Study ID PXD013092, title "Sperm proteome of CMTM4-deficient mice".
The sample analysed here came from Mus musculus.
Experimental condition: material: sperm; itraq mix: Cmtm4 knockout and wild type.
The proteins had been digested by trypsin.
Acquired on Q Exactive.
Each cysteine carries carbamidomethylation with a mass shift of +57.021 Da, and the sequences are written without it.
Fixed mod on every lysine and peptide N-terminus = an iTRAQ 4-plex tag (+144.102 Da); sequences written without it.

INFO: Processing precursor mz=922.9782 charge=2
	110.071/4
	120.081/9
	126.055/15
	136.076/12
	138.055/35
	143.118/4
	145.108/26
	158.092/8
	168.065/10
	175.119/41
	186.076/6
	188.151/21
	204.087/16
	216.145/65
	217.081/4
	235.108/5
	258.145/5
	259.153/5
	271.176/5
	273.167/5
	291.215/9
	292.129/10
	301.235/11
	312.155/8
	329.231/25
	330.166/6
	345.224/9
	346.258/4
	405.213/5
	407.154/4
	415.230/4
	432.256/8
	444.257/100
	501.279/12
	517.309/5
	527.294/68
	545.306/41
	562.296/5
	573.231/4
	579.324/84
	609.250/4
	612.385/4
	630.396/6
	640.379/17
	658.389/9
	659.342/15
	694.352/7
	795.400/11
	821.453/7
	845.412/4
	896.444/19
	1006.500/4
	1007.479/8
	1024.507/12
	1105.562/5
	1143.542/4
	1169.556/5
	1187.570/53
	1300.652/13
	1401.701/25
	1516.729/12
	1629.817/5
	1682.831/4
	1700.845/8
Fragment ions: F immonium at 120.081; Y immonium at 136.076; whole tag at 145.108; y1-NH3 at 158.092; y1 at 175.119; a1 at 188.151; b1 at 216.145; internal DT at 217.081; internal FS at 235.108; internal SGI at 258.145; y2-NH3 at 271.176; internal YQ at 292.129; a2 at 301.235; internal IDT-H2O at 312.155; b2 at 329.231; internal IDT at 330.166; y3 at 345.224; internal IYQ at 405.213; internal DFSG at 407.154; y4-NH3 at 415.230; y4 at 432.256; b3 at 444.257; a4 at 517.309; b4-H2O at 527.294; b4 at 545.306; y5-NH3 at 562.296; y5 at 579.324; a5 at 630.396; b5-H2O at 640.379; b5 at 658.389; y6 at 694.352; y7 at 795.400; b6 at 821.453; y8 at 896.444; y9-H2O at 1006.500; y9-NH3 at 1007.479; y9 at 1024.507; y10-H2O at 1169.556; y10 at 1187.570; y11 at 1300.652; y12 at 1401.701; y13 at 1516.729; y14 at 1629.817
Candidates: {"AIDTIYQTTDFSGIR": "99%"}
Modified residues: only the fixed ones
Elemental formula: C79[13C]3H129N20[15N]O27
Calculated mass: 1843.9438 Da
Precursor mass error: -1.0 ppm
Bond coverage: 13 of 14
Protein: Disintegrin and metalloproteinase domain-containing protein 10 (Adam10, O35598)
Precursor neutral mass: 1843.942 Da
Residues whose order the peaks leave open: G13-I14